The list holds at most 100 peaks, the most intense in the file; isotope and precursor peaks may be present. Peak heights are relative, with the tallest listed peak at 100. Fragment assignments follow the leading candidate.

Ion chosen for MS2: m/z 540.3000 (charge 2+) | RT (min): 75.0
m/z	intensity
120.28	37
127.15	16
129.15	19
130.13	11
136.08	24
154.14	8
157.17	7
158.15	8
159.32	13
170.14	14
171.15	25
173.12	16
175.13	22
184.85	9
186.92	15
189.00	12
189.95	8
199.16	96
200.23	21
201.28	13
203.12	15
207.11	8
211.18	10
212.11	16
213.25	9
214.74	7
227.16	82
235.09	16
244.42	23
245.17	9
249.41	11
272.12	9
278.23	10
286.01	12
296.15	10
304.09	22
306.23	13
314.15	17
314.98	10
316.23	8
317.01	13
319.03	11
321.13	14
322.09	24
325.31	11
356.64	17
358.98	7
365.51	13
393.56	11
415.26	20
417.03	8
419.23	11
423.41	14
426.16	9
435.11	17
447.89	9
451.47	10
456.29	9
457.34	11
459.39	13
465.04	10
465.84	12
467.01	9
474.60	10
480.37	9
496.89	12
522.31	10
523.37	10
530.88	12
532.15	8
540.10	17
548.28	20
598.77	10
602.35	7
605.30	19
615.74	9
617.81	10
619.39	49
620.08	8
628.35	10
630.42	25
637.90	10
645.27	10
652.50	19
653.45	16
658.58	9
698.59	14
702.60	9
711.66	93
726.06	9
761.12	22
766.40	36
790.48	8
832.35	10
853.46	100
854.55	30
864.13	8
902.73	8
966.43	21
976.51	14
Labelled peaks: y1 (175.13); y3 (419.23); y4 (548.28); y5 (619.39); y6 (766.40); y7 (853.46); y8 (966.43); b2 (227.16); b3 (314.15); y1-H2O (157.17); y5-NH3 (602.35); b3-H2O (296.15); a2 (199.16); imm F (120.28); y7 iso1 (854.55)
Proposed sequence: ILSFAEMIR (prob. 0.99)
Modifications: none; Molecular formula: C49H82N12O13S; Bonds covered: 7 of 8; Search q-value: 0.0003; Residues whose order the peaks leave open: M7-I8

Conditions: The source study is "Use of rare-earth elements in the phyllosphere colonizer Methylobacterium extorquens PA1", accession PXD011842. Sample origin: Methylorubrum extorquens PA1. Sample conditions: strain: PA1; material: bacterial cells. Protein digestion was performed with trypsin. Peptides were fragmented with HCD and the spectra were recorded on Orbitrap Fusion. Fragment tolerance: 0.5 m/z.